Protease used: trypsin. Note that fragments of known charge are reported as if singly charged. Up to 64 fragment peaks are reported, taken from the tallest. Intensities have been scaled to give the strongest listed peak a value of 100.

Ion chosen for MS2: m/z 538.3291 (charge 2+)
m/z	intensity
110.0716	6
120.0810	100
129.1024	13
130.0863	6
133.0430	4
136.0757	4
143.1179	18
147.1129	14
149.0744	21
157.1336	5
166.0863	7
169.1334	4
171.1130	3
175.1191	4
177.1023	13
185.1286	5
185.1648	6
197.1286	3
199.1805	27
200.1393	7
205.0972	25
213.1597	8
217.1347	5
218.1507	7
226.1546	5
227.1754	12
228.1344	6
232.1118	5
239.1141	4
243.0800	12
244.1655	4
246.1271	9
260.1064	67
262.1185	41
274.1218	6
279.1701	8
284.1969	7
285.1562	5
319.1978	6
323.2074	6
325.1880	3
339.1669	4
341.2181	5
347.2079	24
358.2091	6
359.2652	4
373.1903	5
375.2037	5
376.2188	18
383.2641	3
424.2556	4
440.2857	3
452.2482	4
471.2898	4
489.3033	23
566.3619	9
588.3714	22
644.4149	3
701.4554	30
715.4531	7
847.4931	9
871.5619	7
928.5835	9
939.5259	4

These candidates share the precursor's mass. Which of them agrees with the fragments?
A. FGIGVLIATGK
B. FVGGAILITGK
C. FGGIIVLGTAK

C.

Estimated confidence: very strong, 99%
What each peak is: imm. F (120.0810); b3 (262.1185); y7 (701.4554); internal-II-CO (199.1805); b2 (205.0972); a4 (347.2079); y5 (489.3033); y6 (588.3714); internal-GI-CO (143.1179); y4 (376.2188); y1 (147.1129); y1-H2O (129.1024); a2 (177.1023); internal-II (227.1754); y10 (928.5835); internal-IV (213.1597); y2-H2O (200.1393); internal-GII (284.1969); y9 (871.5619); y2 (218.1507); y4-H2O (358.2091); y3 (319.1978); internal-IV-CO (185.1648); y1-NH3 (130.0863); internal-GGI (228.1344); internal-GGII (341.2181); b4 (375.2037); y5-H2O (471.2898); internal-GI (171.1130); internal-GIIV (383.2641)